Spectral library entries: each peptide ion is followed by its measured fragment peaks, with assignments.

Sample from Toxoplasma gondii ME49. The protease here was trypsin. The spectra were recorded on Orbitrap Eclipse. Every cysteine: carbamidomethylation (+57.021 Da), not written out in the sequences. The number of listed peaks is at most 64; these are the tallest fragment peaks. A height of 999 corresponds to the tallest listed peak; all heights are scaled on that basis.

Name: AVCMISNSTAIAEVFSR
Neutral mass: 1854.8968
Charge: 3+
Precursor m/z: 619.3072
m/z | intensità | assegnazione
120.080 | 88 | imm. F
133.042 | 83 | imm. C(cam)
136.075 | 25 | 
143.117 | 169 | a2
153.065 | 27 | 
157.133 | 60 | internal-AI-CO
165.102 | 25 | 
171.112 | 119 | b2
175.119 | 82 | y1
181.496 | 25 | 
183.148 | 40 | 
185.128 | 40 | internal-AI
201.086 | 55 | internal-AE
211.144 | 47 | 
244.165 | 85 | 
262.150 | 67 | y2
264.084 | 44 | internal-CM-CO
276.134 | 59 | 
292.078 | 84 | internal-CM
300.156 | 28 | internal-AEV
324.229 | 77 | 
328.113 | 31 | 
331.143 | 172 | b3
377.167 | 26 | 
379.653 | 25 | 
392.192 | 36 | y3-NH3
405.161 | 59 | internal-CMI
409.220 | 202 | y3
437.310 | 25 | 
447.262 | 31 | 
455.697 | 30 | 
462.184 | 123 | b4
464.705 | 72 | 
473.713 | 31 | 
479.257 | 152 | 
508.288 | 290 | y4
509.229 | 39 | 
575.268 | 84 | b5
601.270 | 31 | 
637.331 | 457 | y5
650.347 | 26 | 
662.293 | 26 | b6
683.339 | 28 | 
686.365 | 30 | 
708.368 | 999 | y6
714.346 | 76 | 
776.329 | 43 | 
796.438 | 27 | 
797.424 | 33 | 
821.452 | 437 | y7
845.369 | 35 | b8-H2O
847.342 | 27 | 
860.454 | 41 | 
863.376 | 30 | b8
892.489 | 329 | y8
928.396 | 35 | 
946.412 | 31 | b9-H2O
957.506 | 86 | 
993.536 | 83 | y9
1017.452 | 66 | b10-H2O
1035.456 | 52 | b10
1044.549 | 47 | 
1080.568 | 45 | y10
1281.642 | 88 | y12
//
Estimated confidence: 99%

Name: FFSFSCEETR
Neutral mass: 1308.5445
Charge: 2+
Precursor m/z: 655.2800
m/z | intensità | assegnazione
101.070 | 32 | 
102.054 | 31 | imm. E
107.969 | 22 | 
110.070 | 134 | 
114.947 | 22 | 
120.073 | 39 | 
120.080 | 598 | imm. F
129.102 | 109 | 
130.064 | 35 | 
130.086 | 48 | 
136.075 | 194 | 
147.112 | 45 | 
157.133 | 132 | 
159.076 | 35 | 
159.091 | 53 | 
175.119 | 75 | y1
181.499 | 77 | 
185.128 | 50 | 
185.164 | 52 | 
187.110 | 30 | 
201.123 | 35 | 
207.113 | 65 | internal-FS-CO
233.128 | 33 | 
235.107 | 73 | internal-FS
267.149 | 433 | a2
276.165 | 86 | y2
295.145 | 121 | b2
348.633 | 35 | 
364.165 | 58 | b3-H2O
391.713 | 45 | 
411.649 | 44 | 
437.218 | 39 | 
474.222 | 41 | 
534.262 | 83 | y4
589.244 | 42 | 
647.357 | 59 | 
653.241 | 49 | 
694.281 | 69 | y5
698.348 | 42 | 
743.384 | 59 | 
781.316 | 366 | y6
810.400 | 46 | 
837.400 | 58 | 
928.385 | 248 | y7
950.485 | 60 | 
997.398 | 45 | y8-H2O
1015.180 | 60 | 
1015.416 | 999 | y8
1162.488 | 94 | y9
//
Estimated confidence: 99%

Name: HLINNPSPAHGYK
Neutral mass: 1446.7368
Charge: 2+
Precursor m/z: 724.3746
m/z | intensità | assegnazione
110.071 | 534 | imm. H
129.102 | 43 | y1-H2O
138.066 | 53 | 
147.113 | 60 | y1
175.118 | 51 | 
178.134 | 103 | 
195.089 | 43 | internal-HG
206.129 | 50 | 
223.131 | 40 | 
223.155 | 803 | a2
251.151 | 999 | b2
303.146 | 33 | 
303.215 | 36 | 
310.177 | 60 | y2
346.225 | 334 | b3-H2O
364.236 | 201 | b3
367.198 | 206 | y3
409.223 | 36 | 
478.279 | 94 | b4
486.250 | 34 | y4-H2O
490.240 | 52 | internal-PSPAH
504.259 | 214 | y4
527.284 | 54 | 
540.260 | 33 | 
541.283 | 38 | b10^2
547.290 | 52 | 
564.329 | 53 | a5
569.793 | 147 | b11^2
575.297 | 73 | y5
592.321 | 173 | b5
604.292 | 33 | 
637.327 | 63 | 
651.321 | 57 | b12^2
654.331 | 38 | 
672.349 | 400 | y6
710.326 | 46 | 
715.373 | 154 | parent-H2O^2
715.862 | 102 | parent-NH3^2
718.325 | 35 | 
758.393 | 56 | b7-H2O
759.380 | 119 | y7
776.405 | 58 | b7
831.411 | 86 | 
838.424 | 70 | y8-H2O
856.433 | 611 | y8
888.431 | 54 | 
916.503 | 64 | a9
927.471 | 37 | b9-NH3
944.498 | 127 | b9
970.475 | 160 | y9
1051.510 | 45 | 
1053.558 | 45 | a10
1066.512 | 69 | y10-H2O
1067.492 | 53 | y10-NH3
1069.516 | 43 | 
1081.555 | 64 | b10
1084.520 | 410 | y10
1095.494 | 33 | 
1179.585 | 38 | y11-H2O
1180.573 | 48 | y11-NH3
1197.603 | 855 | y11
1208.567 | 61 | 
1310.689 | 208 | y12
1321.665 | 36 | 
//
Estimated confidence: 99%

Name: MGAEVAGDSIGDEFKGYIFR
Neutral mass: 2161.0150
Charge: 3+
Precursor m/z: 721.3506
m/z | intensità | assegnazione
110.071 | 140 | 
120.081 | 719 | imm. F
129.065 | 187 | internal-GA
129.102 | 292 | 
130.064 | 227 | 
133.043 | 117 | 
133.061 | 129 | 
136.075 | 121 | imm. Y
147.113 | 164 | 
173.129 | 150 | internal-SI-CO
175.119 | 240 | y1
177.102 | 120 | 
181.521 | 273 | 
189.069 | 369 | b2
199.108 | 133 | 
201.086 | 161 | internal-AE
201.123 | 195 | internal-SI
205.097 | 378 | 
217.134 | 170 | 
226.155 | 139 | 
227.102 | 449 | 
244.165 | 144 | 
258.109 | 259 | internal-GAE
260.107 | 440 | b3
276.135 | 175 | 
322.189 | 153 | y2
323.209 | 311 | 
326.170 | 185 | 
361.155 | 117 | a4
389.151 | 254 | b4
566.367 | 527 | 
602.364 | 149 | 
616.309 | 193 | y10^2
647.883 | 218 | 
655.359 | 408 | y5
656.352 | 222 | 
693.354 | 124 | 
713.439 | 135 | 
715.444 | 254 | 
716.369 | 233 | y12^2
717.423 | 127 | 
783.448 | 212 | y6
786.442 | 131 | 
786.950 | 144 | 
802.394 | 448 | y14^2
802.896 | 710 | y14^2 iso1
828.404 | 117 | 
837.913 | 999 | y15^2
887.447 | 213 | y16^2
887.948 | 316 | y16^2 iso1
930.533 | 292 | y7
952.469 | 141 | 
973.595 | 213 | 
981.549 | 140 | 
1015.992 | 129 | y19^2
1016.493 | 207 | y19^2 iso1
1059.569 | 286 | y8
1174.590 | 217 | y9
1197.700 | 273 | 
1198.678 | 161 | 
1231.612 | 892 | y10
1344.694 | 158 | y11
1431.731 | 123 | y12
1604.794 | 130 | 
//
Estimated confidence: 90%

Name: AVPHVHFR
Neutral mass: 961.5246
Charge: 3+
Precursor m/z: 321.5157
m/z | intensità | assegnazione
83.060 | 28 | 
84.044 | 34 | 
84.081 | 96 | 
86.096 | 196 | 
93.045 | 29 | 
100.076 | 25 | 
110.071 | 999 | imm. H
112.087 | 51 | imm. R-NH3
115.087 | 33 | 
116.071 | 49 | 
120.081 | 183 | imm. F
129.102 | 84 | 
130.086 | 32 | 
136.076 | 46 | 
138.066 | 67 | 
143.118 | 975 | a2
147.113 | 36 | 
157.109 | 24 | y1-H2O
158.092 | 87 | y1-NH3
159.113 | 65 | 
162.103 | 174 | 
164.118 | 68 | 
166.061 | 370 | 
171.113 | 103 | b2
175.119 | 440 | y1
175.136 | 22 | 
183.150 | 28 | 
189.114 | 31 | 
190.098 | 51 | 
192.113 | 22 | 
207.124 | 175 | internal-PH-CO
209.140 | 400 | internal-HV-CO
217.109 | 29 | 
220.109 | 55 | 
230.127 | 62 | y3^2
235.120 | 563 | internal-PH
237.135 | 346 | internal-HV
257.140 | 80 | internal-HF-CO
262.153 | 27 | 
285.135 | 137 | internal-HF
302.161 | 25 | 
305.162 | 79 | y2-NH3
319.172 | 41 | 
334.189 | 27 | internal-VPH
348.191 | 264 | y5^2
356.184 | 107 | 
374.194 | 26 | internal-HVH
381.204 | 27 | 
384.203 | 62 | internal-VHF
399.215 | 29 | 
402.282 | 23 | 
407.180 | 30 | 
412.199 | 35 | 
424.211 | 38 | 
432.258 | 53 | 
442.221 | 165 | y3-NH3
459.247 | 594 | y3
529.309 | 31 | 
541.288 | 61 | y4-NH3
558.315 | 731 | y4
568.299 | 25 | 
605.344 | 29 | 
678.351 | 26 | y5-NH3
695.373 | 222 | y5
//
Estimated confidence: 99%

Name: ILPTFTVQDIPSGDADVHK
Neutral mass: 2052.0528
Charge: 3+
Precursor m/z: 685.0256
m/z | intensità | assegnazione
110.071 | 44 | imm. H
120.081 | 33 | imm. F
147.113 | 31 | y1
157.097 | 29 | internal-PS-CO
171.112 | 37 | internal-PT-CO
181.097 | 39 | internal-PT-H2O
181.522 | 41 | 
185.092 | 31 | internal-PS
199.108 | 61 | internal-PT
199.181 | 320 | a2
201.123 | 54 | internal-TV
227.067 | 28 | 
227.176 | 136 | b2
244.093 | 101 | internal-QD
266.162 | 42 | y2-H2O
284.172 | 97 | y2
328.167 | 69 | internal-PTF-H2O
329.176 | 29 | 
337.680 | 26 | 
343.161 | 39 | internal-VQD
346.177 | 57 | internal-PTF
357.140 | 27 | internal-PSGD
383.241 | 90 | y3
395.195 | 27 | 
429.214 | 125 | 
444.210 | 51 | internal-TVQD
447.225 | 121 | internal-PTFT
454.220 | 43 | y9-H2O^2
463.223 | 394 | y9^2
510.273 | 33 | 
518.298 | 31 | 
528.283 | 132 | 
543.205 | 73 | internal-PSGDAD
546.294 | 118 | internal-PTFTV
557.290 | 29 | 
569.305 | 85 | y5
591.282 | 35 | 
642.274 | 58 | 
656.336 | 33 | 
674.349 | 70 | internal-PTFTVQ
741.353 | 115 | y7
771.368 | 69 | 
772.357 | 28 | 
779.333 | 99 | 
789.378 | 490 | 
797.342 | 71 | 
810.380 | 30 | y8-H2O
828.386 | 208 | y8
874.471 | 32 | 
884.450 | 33 | 
885.456 | 36 | 
902.460 | 96 | 
905.447 | 35 | 
907.429 | 111 | y9-H2O
913.950 | 52 | y17^2
914.450 | 101 | y17^2 iso1
925.438 | 999 | y9
1015.546 | 32 | b9
1038.524 | 58 | y10
1153.546 | 92 | y11
1264.589 | 70 | y12-NH3
1281.611 | 51 | y12
1380.671 | 37 | y13
1481.725 | 35 | y14
//
Estimated confidence: 99%